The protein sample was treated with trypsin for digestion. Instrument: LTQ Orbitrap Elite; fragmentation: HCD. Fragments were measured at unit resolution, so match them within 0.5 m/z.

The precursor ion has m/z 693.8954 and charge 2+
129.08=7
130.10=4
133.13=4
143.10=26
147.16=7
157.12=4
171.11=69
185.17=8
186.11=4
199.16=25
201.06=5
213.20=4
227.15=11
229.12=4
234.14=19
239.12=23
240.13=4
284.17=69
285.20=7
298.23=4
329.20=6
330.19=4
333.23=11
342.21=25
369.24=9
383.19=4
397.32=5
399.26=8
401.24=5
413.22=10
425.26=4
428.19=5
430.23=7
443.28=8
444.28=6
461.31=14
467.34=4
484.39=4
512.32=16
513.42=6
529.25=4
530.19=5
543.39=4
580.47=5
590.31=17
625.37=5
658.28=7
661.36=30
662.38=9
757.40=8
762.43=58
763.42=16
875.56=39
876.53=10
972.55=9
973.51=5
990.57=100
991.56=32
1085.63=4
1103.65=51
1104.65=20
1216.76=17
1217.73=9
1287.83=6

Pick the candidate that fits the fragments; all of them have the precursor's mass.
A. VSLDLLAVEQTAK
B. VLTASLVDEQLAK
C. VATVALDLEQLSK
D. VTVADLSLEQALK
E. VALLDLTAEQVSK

E, which is VALLDLTAEQVSK. Matched b and y ions by option: 4 for A, 4 for B, 5 for C, 3 for D and 17 for E.

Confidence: 0.99
Peak assignments:
129.08 y1-H2O
143.10 a2
147.16 y1
171.11 b2
234.14 y2
284.17 b3
333.23 y3
369.24 a4
397.32 b4
443.28 y4-H2O
461.31 y4
484.39 a5
512.32 b5
513.42 b5+i
590.31 y5
625.37 b6
661.36 y6
662.38 y6+i
762.43 y7
763.42 y7+i
875.56 y8
876.53 y8+i
972.55 y9-H2O
990.57 y9
991.56 y9+i
1085.63 y10-H2O
1103.65 y10
1104.65 y10+i
1216.76 y11
1217.73 y11+i
1287.83 y12